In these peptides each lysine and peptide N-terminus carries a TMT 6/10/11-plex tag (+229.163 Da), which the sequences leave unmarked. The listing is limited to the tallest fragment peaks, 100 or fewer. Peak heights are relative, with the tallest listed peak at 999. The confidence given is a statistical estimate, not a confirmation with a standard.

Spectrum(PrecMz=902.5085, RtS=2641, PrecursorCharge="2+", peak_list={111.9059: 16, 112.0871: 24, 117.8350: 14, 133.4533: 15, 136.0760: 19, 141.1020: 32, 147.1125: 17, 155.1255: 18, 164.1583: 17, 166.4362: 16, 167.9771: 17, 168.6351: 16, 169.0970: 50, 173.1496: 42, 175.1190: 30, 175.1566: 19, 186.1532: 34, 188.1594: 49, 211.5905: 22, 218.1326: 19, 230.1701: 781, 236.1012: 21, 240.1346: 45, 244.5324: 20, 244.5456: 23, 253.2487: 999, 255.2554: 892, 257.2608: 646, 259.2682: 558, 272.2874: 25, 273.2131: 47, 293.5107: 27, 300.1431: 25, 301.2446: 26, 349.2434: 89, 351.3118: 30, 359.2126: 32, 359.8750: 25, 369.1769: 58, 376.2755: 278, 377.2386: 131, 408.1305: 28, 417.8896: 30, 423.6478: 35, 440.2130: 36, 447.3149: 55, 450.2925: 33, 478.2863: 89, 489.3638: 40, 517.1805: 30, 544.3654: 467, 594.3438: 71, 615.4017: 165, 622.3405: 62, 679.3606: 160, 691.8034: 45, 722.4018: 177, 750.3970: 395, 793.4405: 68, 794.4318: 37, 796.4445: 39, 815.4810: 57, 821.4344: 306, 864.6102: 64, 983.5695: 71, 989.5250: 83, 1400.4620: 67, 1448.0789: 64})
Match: FTGSGAAPAAEAPAK
Conf.: 0.99
Alternatives: n/a
Chemical formula: C75[13C]8H132N18[15N]2O24 | Calculated mass: 1802.9932 Da | Share of listed intensity explained: 46% | Source protein: Translation elongation factor EF1B beta/delta subunit guanine nucleotide exchange domain-containing protein (KIW84_020638, A0A9D4Y628) | Location: 78-92 | Residues the ladder does not order: G3-S4, P8-A9, A10-E11
Peak identities: {"tag ion": 230.1701, "int AAP": 240.1346, "a1": 349.2434, "int PAAE": 369.1769, "y1": 376.2755, "b1": 377.2386, "int PAAEA": 440.2130, "y2": 447.3149, "a2": 450.2925, "b2": 478.2863, "y3": 544.3654, "a4": 594.3438, "y4": 615.4017, "b4": 622.3405, "b5": 679.3606, "a6": 722.4018, "b6": 750.3970, "a7": 793.4405, "y6": 815.4810, "b7": 821.4344, "y8": 983.5695, "b9": 989.5250}

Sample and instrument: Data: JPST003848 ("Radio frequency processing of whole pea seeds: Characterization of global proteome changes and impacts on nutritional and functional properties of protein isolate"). Organism: Lathyrus oleraceus subsp. oleraceus. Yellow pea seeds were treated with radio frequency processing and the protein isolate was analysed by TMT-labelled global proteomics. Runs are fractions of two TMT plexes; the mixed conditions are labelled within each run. Recorded for this sample: material: seed protein isolate. Proteins were cut into peptides with trypsin. Tandem mass spectra were obtained on Q Exactive.